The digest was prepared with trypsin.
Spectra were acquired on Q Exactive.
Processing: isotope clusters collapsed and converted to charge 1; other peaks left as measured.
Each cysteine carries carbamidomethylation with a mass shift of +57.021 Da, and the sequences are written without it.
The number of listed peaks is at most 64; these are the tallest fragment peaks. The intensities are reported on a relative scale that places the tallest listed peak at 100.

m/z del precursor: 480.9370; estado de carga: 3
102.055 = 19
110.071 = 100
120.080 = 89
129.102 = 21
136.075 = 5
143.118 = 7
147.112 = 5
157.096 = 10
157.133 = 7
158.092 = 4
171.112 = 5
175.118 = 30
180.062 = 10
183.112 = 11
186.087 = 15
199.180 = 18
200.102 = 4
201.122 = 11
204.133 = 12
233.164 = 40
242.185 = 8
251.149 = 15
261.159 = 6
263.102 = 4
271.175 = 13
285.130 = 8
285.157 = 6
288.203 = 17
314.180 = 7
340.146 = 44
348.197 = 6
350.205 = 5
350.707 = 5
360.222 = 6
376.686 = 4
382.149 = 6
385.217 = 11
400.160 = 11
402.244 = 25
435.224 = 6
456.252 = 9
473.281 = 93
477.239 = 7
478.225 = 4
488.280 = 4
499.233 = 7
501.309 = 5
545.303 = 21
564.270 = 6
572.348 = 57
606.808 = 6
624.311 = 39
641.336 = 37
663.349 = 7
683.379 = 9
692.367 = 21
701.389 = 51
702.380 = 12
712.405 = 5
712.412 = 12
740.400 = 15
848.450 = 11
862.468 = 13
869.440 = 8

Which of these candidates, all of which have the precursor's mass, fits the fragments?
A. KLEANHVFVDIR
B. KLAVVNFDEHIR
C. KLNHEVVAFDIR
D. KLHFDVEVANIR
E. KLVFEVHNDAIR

The answer is D.

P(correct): 99%
Peak labels: 102.055: imm(E); 110.071: imm(H); 120.080: imm(F); 143.118: internal-VA-CO; 158.092: y1-NH3; 171.112: internal-VA; 175.118: y1; 186.087: internal-AN; 242.185: b2; 251.149: internal-LH; 263.102: internal-FD; 271.175: y2-NH3; 285.157: internal-VAN; 288.203: y2; 385.217: y3-NH3; 400.160: internal-HFD; 402.244: y3; 435.224: b7^2; 456.252: y4-NH3; 473.281: y4; 572.348: y5; 624.311: b5-NH3; 641.336: b5; 683.379: y6-H2O; 701.389: y6; 712.412: a6; 740.400: b6; 869.440: b7